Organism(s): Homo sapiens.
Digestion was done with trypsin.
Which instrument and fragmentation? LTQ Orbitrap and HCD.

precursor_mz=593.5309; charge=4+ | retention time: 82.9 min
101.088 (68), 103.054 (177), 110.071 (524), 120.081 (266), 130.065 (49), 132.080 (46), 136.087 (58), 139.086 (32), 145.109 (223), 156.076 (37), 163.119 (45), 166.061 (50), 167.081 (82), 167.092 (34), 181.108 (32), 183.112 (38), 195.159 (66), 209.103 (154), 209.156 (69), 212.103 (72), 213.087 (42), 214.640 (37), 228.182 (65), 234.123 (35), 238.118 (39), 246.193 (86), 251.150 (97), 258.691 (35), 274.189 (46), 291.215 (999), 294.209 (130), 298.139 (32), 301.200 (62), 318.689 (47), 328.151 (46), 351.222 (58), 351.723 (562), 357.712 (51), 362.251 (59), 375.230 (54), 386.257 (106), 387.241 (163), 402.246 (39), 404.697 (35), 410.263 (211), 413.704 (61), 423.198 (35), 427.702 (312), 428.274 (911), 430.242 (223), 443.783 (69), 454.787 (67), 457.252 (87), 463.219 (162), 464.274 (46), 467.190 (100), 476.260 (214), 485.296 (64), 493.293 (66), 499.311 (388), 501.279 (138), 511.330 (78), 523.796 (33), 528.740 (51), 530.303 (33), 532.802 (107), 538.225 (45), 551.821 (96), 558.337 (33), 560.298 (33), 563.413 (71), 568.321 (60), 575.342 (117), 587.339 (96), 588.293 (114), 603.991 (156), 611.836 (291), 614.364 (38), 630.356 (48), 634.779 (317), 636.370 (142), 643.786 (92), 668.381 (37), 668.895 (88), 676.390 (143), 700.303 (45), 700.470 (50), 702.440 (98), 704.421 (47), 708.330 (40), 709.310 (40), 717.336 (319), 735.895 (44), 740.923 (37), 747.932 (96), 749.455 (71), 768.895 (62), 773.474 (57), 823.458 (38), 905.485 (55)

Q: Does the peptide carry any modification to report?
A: Yes, namely an iTRAQ 4-plex tag on the N-terminus and an iTRAQ 4-plex tag on K17.

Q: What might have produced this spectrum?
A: (+144.10)-PSQMEHAMETMMFTFHK(+144.10)
Conf.: 0.99

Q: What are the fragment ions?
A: 110.071 is imm H, 120.081 is imm F, 145.109 is intact tag, 181.108 is internal HA-CO, 209.103 is internal HA, 214.640 is y2++, 274.189 is y1-NH3, 291.215 is y1, 301.200 is a2, 410.263 is y2-H2O, 427.702 is b6++, 428.274 is y2, 457.252 is b3, 463.219 is b7++, 528.740 is b8++, 560.298 is a4, 575.342 is y3, 588.293 is b4, 634.779 is b10-H2O++, 643.786 is b10++, 676.390 is y4, 700.303 is b5-NH3, 709.310 is b11++, 717.336 is b5, 823.458 is y5

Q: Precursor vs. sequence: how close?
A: The computed m/z is 593.5291; the error is therefore +3.0 ppm.

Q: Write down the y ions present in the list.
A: y1, y2, y3, y4 and y5.

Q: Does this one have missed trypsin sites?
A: None present.

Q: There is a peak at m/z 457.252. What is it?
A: The m/z 457.252 peak is b3, meaning the first 3 residues (PSQ), charge 1+.